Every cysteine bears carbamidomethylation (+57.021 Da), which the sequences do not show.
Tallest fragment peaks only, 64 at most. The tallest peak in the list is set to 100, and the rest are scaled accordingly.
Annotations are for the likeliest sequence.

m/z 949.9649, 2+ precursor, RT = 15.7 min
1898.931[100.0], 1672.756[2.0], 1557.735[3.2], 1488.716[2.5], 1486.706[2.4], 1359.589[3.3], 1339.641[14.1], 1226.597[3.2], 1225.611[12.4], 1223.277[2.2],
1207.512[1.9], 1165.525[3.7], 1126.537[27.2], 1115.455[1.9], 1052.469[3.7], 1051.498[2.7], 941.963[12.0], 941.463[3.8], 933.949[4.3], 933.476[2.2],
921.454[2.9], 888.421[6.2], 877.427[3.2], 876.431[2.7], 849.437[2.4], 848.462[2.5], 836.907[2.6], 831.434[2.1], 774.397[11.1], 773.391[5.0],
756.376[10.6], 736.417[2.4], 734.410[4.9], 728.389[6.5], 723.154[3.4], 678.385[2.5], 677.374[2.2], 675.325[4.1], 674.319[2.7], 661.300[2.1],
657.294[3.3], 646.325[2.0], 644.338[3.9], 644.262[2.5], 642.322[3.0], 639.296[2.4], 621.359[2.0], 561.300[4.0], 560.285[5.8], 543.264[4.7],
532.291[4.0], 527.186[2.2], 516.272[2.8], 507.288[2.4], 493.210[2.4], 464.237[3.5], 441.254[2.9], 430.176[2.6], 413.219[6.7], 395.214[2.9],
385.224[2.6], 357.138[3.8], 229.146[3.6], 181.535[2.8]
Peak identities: 677.374 -> y7, 734.410 -> y8 +G, 848.462 -> y9 +N, 1126.537 -> y11 +DY, 1225.611 -> y12 +V, 1339.641 -> y13 +N, 1486.706 -> y14 +F, 1557.735 -> y15 +A, 921.454 -> y18²⁺ +GIN, 413.219 -> b5, 560.285 -> b6 +F, 674.319 -> b7 +N, 773.391 -> b8 +V, 888.421 -> b9 +D, 1051.498 -> b10 +Y, 1165.525 -> b11 +N, 831.434 -> y9-NH3, 543.264 -> b6-NH3, 657.294 -> b7-NH3, 756.376 -> b8-NH3, 532.291 -> a6, 941.463 -> precursor-NH3²⁺, 1898.931 -> precursor
Possible identities: {"GGINAFNVDYNGGLSSVSK": "99%"}
Formula: C82H127N23O29
Calculated monoisotopic mass: 1897.9170 Da
Matched intensity: 63%
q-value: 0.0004
Neutral mass: 1897.915 Da

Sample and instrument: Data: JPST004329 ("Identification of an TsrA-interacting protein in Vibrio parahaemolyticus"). The digesting enzyme was trypsin.